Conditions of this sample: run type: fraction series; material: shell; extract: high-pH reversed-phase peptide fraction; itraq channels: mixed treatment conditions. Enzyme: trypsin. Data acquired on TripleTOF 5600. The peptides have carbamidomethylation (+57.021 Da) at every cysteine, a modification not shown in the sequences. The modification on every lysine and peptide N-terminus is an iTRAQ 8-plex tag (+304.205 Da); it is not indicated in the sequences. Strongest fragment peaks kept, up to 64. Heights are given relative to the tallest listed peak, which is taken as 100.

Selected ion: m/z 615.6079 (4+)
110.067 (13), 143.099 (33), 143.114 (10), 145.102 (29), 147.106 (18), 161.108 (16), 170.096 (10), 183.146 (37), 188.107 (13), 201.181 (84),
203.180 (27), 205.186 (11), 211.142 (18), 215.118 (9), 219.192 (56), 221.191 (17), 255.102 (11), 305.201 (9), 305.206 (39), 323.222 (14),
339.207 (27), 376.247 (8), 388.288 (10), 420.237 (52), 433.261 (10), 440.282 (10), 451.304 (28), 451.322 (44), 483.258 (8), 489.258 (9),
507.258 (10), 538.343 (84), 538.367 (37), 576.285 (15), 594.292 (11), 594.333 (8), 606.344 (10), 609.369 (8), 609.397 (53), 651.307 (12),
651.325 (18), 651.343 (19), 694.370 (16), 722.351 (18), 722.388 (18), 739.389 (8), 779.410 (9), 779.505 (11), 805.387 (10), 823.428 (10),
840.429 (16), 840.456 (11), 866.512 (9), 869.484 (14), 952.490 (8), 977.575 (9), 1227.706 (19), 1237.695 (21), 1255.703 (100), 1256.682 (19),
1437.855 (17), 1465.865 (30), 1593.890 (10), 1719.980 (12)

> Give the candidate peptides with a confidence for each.
1. DSSGATKPIQSGLASK, secure, 99%

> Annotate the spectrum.
y1	451.322
y2	538.343
y3	609.397
y3++	305.201
y5	779.505
y6	866.512
b1	420.237
b3	594.292
b4	651.325
b5	722.351
b7	1255.703
b9	1465.865
b10	1593.890
b12++	869.484
y7-NH3	977.575
b2-H2O	489.258
b3-H2O	576.285
b6-H2O	805.387
b7-H2O	1237.695
b12-H2O	1719.980
a5	694.370
a7	1227.706
a9	1437.855
PIQSG internal	483.258

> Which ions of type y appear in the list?
y1, y2, y3, y5 and y6.